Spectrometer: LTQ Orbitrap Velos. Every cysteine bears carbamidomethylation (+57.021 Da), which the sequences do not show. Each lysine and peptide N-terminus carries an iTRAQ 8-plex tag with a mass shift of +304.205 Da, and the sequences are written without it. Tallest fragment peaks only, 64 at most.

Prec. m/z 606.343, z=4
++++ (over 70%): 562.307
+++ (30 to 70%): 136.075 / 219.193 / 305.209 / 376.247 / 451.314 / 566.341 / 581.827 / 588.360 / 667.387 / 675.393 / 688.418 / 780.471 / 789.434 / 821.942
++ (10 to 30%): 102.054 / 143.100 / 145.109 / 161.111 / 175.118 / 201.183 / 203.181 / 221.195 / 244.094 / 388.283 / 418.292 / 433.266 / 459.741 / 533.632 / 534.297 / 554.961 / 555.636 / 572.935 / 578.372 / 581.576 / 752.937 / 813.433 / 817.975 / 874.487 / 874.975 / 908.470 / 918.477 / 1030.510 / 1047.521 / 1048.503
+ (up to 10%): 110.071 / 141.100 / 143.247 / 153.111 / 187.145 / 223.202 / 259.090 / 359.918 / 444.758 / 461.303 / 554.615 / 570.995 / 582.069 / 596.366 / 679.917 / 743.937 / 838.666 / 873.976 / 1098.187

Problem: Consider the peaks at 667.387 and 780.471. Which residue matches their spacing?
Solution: The two peaks differ by 113.084; this matches leucine or isoleucine (L/I), residue mass 113.084.

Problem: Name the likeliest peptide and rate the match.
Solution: AGELNEEYKLTDK
Conf.: secure

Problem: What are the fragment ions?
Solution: y1 = 451.314, y2 = 566.341, y3 = 667.387, y4 = 780.471, y6^2+ = 688.418, y7^2+ = 752.937, y9^2+ = 874.487, b1 = 376.247, b2 = 433.266, b3 = 562.307, b4 = 675.393, b5 = 789.434, b6 = 918.477, b7 = 1047.521, b9^2+ = 821.942, y7-H2O^2+ = 743.937, b9-NH3^2+ = 813.433, internal NE = 244.094, internal EE = 259.090, internal YK = 596.366, imm E = 102.054, imm Y = 136.075, intact tag = 305.209, y9^2+ iso1 = 874.975